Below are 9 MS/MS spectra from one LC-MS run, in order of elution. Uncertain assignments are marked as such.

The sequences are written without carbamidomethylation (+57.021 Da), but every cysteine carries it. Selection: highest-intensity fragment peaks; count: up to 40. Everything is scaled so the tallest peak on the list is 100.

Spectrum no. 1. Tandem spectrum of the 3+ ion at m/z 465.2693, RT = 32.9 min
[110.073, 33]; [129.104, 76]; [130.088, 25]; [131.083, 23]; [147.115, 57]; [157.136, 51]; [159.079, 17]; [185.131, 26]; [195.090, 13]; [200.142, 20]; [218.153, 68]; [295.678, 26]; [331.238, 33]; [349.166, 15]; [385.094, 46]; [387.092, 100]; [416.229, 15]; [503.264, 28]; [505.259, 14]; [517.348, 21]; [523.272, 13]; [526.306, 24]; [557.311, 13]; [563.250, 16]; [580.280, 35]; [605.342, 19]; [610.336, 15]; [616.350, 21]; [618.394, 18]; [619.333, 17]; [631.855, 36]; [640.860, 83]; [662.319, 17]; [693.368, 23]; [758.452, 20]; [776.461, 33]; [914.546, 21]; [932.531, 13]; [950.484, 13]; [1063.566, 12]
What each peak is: 147.115 is y1 +K | 218.153 is y2 +A | 331.238 is y3 +I | 618.394 is y6 +TSV | 758.452 is y8 +GT[Dehydrated] | 914.546 is y10 +GV | 526.306 is y11(2+) +H | 605.342 is y13(2+) +TG | 640.860 is y14(2+) +A | 185.131 is b2 +LA | 1063.566 is b12 | 129.104 is y1-18 | 130.088 is y1-17 | 200.142 is y2-18 | 631.855 is y14-18(2+) | 157.136 is a2 | 131.083 is int TG-28 | 159.079 is int TG | 195.090 is int GH | 110.073 is immonium H
Best candidate: LATGHGVGT[Dehydrated]TSVIAK - 0.70

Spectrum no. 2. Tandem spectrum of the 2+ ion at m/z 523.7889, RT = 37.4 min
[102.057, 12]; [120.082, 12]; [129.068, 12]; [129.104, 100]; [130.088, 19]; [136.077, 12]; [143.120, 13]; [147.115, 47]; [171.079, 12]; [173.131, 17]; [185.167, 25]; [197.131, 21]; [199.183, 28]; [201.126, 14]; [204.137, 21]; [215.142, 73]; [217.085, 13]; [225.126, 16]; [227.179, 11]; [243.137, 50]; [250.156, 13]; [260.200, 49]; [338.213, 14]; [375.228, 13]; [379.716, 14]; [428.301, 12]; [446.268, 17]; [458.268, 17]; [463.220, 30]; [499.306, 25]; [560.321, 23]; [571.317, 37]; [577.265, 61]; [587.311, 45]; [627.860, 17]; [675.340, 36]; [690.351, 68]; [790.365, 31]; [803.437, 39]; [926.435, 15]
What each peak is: 147.115 is y1 +K | 204.137 is y2 +G | 463.220 is y5 +GSD | 577.265 is y6 +N | 690.351 is y7 +L | 803.437 is y8 +I | 243.137 is b2 +EL | 129.104 is y1-18 | 130.088 is y1-17 | 225.126 is b2-18 | 338.213 is b3-18 | 102.057 is a1 | 215.142 is a2 | 199.183 is int LI-28 | 227.179 is int LI
Best candidate: ELILNGSDGK as its M+1 isotope - 0.99
From protein: UvrABC system protein A (uvrA, A0A2R7ZYT8)

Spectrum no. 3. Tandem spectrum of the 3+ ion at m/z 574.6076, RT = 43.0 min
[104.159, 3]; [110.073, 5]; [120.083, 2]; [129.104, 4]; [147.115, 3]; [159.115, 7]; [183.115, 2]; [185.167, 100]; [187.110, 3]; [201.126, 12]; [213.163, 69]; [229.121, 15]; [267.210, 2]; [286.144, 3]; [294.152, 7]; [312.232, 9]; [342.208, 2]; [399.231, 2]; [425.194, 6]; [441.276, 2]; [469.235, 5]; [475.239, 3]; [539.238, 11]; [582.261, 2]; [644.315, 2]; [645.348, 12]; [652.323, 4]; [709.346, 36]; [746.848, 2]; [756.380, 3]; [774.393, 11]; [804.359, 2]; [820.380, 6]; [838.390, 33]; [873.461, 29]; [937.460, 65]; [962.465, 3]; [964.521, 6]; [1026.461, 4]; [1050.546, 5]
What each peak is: 1026.461 is y8 | 582.261 is y9(2+) +H | 746.848 is y12(2+) +DTI | 804.359 is y13(2+) +D | 229.121 is b2 +LD | 962.465 is y8-64 | 774.393 is b7-18 | 201.126 is a2 | 110.073 is immonium H | 120.083 is immonium F
Best candidate: LDDTIHPFM[Oxidation]QSMNR as its M+1 isotope - 0.40; or LDDTIHPFMQSM[Oxidation]NR as its M+1 isotope - 0.10

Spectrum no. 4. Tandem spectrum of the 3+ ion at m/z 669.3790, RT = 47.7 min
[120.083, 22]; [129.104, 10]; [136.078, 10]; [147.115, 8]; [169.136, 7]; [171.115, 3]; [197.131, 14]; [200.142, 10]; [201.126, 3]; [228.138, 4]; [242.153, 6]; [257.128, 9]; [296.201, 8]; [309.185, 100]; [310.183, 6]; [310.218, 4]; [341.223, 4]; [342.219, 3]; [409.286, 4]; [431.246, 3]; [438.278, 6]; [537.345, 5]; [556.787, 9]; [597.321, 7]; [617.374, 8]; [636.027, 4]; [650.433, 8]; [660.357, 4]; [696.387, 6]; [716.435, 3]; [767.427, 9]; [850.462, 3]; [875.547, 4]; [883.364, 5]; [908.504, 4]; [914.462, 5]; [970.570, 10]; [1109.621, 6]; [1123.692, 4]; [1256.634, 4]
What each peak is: 147.115 is y1 +K | 597.321 is y5 | 696.387 is y6 +V | 767.427 is y7 +A | 914.462 is y8 +M[Oxidation] | 556.787 is y10(2+) +PT | 197.131 is b2 +VP | 296.201 is b3 +V | 409.286 is b4 +I | 537.345 is b5 +Q | 650.433 is b6 +I | 129.104 is y1-18 | 850.462 is y8-64 | 875.547 is b9-18 | 169.136 is a2 | 310.218 is int PVI | 341.223 is int VIQ | 438.278 is int PVIQ
Best candidate: VPVIQIVGSPTM[Oxidation]AVQNAHK as its M+1 isotope - 0.99

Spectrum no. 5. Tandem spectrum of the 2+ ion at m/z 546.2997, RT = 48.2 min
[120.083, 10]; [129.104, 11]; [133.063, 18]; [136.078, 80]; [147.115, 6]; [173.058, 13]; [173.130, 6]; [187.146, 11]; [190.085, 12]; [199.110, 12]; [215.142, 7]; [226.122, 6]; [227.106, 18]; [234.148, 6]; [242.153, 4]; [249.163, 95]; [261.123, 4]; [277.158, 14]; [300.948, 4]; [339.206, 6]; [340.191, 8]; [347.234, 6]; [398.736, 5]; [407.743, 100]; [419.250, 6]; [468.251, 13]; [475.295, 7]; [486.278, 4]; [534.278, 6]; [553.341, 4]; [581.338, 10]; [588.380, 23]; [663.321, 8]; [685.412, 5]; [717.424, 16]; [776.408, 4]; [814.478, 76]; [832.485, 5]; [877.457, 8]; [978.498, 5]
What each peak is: 419.250 is y3 +MIR | 534.278 is y4 +N[Deamidated] | 663.321 is y5 +E | 776.408 is y6 +L | 877.457 is y7 +T | 978.498 is y8 +T | 215.142 is b2 +IT | 187.146 is a2
Best candidate: ITTLEN[Deamidated]MIR - 0.90
From protein: Transcription elongation factor GreA (greA, A0A2R8A0Z4)

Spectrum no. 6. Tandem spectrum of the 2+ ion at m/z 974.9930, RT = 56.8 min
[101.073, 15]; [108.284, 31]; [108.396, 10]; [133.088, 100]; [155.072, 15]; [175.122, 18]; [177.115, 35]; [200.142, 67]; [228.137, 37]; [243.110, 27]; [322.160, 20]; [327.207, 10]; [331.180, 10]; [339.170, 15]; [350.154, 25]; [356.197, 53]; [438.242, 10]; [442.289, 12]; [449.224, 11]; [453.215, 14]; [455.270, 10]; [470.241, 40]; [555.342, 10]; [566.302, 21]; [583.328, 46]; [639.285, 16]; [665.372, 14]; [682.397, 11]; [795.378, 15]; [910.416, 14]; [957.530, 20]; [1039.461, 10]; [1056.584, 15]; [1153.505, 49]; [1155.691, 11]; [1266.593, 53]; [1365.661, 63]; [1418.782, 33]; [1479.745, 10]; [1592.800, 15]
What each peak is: 639.285 is y6 | 910.416 is y8 +DR | 1039.461 is y9 +E | 1153.505 is y10 +N | 1266.593 is y11 +I | 1365.661 is y12 +V | 1592.800 is y14 +NI | 228.137 is b2 +NI | 356.197 is b3 +Q | 470.241 is b4 +N | 583.328 is b5 +I | 682.397 is b6 +V | 339.170 is b3-17 | 453.215 is b4-17 | 566.302 is b5-17 | 665.372 is b6-17 | 200.142 is a2 | 243.110 is int QN | 327.207 is int NIV | 455.270 is int QNIV | 101.073 is immonium Q
Best candidate: NIQNIVINEDRPFGGDF as its M+1 isotope - 0.99
From protein: TIGR00282 family metallophosphoesterase (MX635_06760, A0AAW8RAV4)

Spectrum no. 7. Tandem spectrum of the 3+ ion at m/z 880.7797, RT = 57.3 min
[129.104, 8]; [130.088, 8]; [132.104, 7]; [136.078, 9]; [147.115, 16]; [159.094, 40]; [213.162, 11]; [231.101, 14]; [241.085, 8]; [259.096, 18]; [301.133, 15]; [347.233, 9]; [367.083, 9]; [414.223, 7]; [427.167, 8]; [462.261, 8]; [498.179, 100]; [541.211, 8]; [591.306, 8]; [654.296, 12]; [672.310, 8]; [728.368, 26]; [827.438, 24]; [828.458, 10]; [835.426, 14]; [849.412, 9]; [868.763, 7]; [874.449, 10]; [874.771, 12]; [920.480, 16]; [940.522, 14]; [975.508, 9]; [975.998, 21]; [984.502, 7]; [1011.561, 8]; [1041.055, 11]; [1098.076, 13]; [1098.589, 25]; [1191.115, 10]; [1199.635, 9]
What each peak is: 147.115 is y1 +K | 347.233 is y3 +SL | 462.261 is y4 +D | 591.306 is y5 +E | 728.368 is y6 +H | 827.438 is y7 +V | 414.223 is y7(2+) | 940.522 is y8 +I | 1011.561 is y9 +A | 1098.589 is y10 +S | 1199.635 is y11 +T | 835.426 is y15(2+) | 920.480 is y17(2+) +GI | 984.502 is y18(2+) +Q | 1041.055 is y19(2+) +L | 1098.076 is y20(2+) +N | 1191.115 is y21(2+) +W | 259.096 is b2 +EE | 672.310 is b5 +WNL | 129.104 is y1-18 | 130.088 is y1-17 | 975.508 is y18-18(2+) | 975.998 is y18-17(2+) | 241.085 is b2-18 | 427.167 is b3-18 | 541.211 is b4-18 | 654.296 is b5-18 | 231.101 is a2 | 874.771 is parent-17(3+) | 213.162 is int IV | 301.133 is int WN | 159.094 is immonium W
Best candidate: EEWNLQGIHDFATSAIVHEDSLK as its M+1 isotope - 0.99
From protein: Protein translocase subunit SecA (secA, A0A2R7ZY25)

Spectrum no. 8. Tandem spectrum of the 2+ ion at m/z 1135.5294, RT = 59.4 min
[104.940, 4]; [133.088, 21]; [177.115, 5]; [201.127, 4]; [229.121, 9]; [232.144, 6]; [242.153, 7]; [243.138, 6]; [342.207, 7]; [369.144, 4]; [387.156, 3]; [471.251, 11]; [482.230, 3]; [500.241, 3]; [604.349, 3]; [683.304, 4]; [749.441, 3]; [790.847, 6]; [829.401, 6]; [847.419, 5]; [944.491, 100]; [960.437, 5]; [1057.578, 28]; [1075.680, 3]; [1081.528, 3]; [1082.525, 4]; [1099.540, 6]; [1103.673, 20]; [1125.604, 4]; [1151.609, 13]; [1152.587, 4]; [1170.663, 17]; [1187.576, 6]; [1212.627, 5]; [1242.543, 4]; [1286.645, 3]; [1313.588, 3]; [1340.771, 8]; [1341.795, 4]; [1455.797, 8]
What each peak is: 1242.543 is y11 | 1313.588 is y12 +A | 229.121 is b2 +DI | 342.207 is b3 +I | 471.251 is b4 +E | 201.127 is a2
Best candidate: DIIELQDEANDASDFMESVK as its M+1 isotope - 0.85

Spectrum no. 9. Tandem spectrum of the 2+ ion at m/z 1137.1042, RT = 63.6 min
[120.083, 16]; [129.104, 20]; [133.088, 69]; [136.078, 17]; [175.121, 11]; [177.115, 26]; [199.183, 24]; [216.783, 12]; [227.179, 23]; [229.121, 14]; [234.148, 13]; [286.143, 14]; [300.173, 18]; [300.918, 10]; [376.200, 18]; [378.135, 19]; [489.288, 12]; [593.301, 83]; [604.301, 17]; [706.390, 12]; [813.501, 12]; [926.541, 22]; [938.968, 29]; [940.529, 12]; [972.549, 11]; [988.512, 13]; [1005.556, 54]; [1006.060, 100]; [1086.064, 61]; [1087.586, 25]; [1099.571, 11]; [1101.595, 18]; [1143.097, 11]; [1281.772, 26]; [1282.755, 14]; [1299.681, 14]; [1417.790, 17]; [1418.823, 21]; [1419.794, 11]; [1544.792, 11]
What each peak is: 1101.595 is y11 | 1544.792 is y16 | 129.104 is y1-18
Best candidate: LTLDVWADGSISPEEAVSLAAK as its M+1 isotope - 0.55; or M[Oxidation]VTHYAVSKGPCRPGGGRGLR as its M+1 isotope - 0.10

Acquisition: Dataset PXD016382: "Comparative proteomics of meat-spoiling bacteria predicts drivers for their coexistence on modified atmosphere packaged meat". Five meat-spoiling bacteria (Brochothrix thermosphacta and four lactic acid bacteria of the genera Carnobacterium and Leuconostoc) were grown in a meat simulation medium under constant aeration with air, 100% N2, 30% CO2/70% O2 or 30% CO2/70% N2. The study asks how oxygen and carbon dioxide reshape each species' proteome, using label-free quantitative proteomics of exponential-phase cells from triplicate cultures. Experimental condition: material: bacterial cells; medium: meat simulation medium; time: exponential growth phase. The proteins had been digested by trypsin. MS instrument: Q Exactive HF-X | fragmentation: HCD.